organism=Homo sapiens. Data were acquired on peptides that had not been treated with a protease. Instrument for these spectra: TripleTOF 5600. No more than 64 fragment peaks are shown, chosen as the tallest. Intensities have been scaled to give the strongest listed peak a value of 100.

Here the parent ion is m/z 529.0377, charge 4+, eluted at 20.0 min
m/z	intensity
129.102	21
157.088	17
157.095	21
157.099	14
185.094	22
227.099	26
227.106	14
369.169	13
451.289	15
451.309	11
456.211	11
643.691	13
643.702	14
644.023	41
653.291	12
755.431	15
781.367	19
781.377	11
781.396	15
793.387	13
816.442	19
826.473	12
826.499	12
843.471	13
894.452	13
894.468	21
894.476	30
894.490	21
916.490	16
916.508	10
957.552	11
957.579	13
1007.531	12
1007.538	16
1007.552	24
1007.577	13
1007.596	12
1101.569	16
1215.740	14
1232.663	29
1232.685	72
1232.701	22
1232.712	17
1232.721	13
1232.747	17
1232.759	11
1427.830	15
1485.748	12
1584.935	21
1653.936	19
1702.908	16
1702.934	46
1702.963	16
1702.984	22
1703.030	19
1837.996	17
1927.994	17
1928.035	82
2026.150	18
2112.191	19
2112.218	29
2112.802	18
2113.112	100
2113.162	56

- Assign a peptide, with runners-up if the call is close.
  SPPEAGTQLPKIIFSRDEK (confident, 99%)

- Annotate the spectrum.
  * 2113.162 = parent
* 1007.552 = y8
* 1232.701 = y10
* 185.094 = b2
* 129.102 = y1-H2O
* 894.468 = y7
* 816.442 = y14++
* 2026.150 = y18
* 1837.996 = b17
* 1702.963 = y15
* 157.099 = a2
* 643.691 = y17+++
* 843.471 = y15-NH3++
* 781.377 = y6
* 916.508 = y16++

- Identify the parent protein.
  Protein GPR107 (GPR107, Q5VW38), residues 134 to 152.

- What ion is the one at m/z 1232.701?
  m/z 1232.701 corresponds to y10, i.e. the last 10 residues (PKIIFSRDEK), charge 1+.

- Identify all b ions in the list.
  b2 and b17.

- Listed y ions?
  y6, y7, y8, y10, y14, y15, y16, y17 and y18.